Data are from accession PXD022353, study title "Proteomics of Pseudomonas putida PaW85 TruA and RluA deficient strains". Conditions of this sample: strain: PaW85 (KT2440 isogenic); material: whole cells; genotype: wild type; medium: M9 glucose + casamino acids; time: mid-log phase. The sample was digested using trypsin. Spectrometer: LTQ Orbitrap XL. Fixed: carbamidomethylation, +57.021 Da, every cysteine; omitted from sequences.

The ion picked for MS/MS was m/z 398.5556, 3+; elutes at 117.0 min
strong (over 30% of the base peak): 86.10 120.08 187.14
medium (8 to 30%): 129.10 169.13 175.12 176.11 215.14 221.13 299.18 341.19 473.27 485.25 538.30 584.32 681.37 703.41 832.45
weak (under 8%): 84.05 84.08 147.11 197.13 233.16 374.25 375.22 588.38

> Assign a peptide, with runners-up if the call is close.
FTLEDTLAKR
Confidence: confident, 99%

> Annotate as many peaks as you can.
175.12: y1 +R
374.25: y3 +AK
588.38: y5 +TL
703.41: y6 +D
832.45: y7 +E
473.27: y8++ +L
221.13: a2
187.14: int. TL-CO
197.13: int. TL-H2O
215.14: int. TL
84.05: immonium E-H2O
84.08: immonium K-NH3
86.10: immonium L/I
120.08: immonium F

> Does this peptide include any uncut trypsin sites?
Yes; the enzyme missed 1, after K9.

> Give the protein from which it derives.
N-carbamoyl-beta-alanine amidohydrolase/allantoine amidohydrolase 2 (hyuC, Q88FQ3), residues 156 to 165.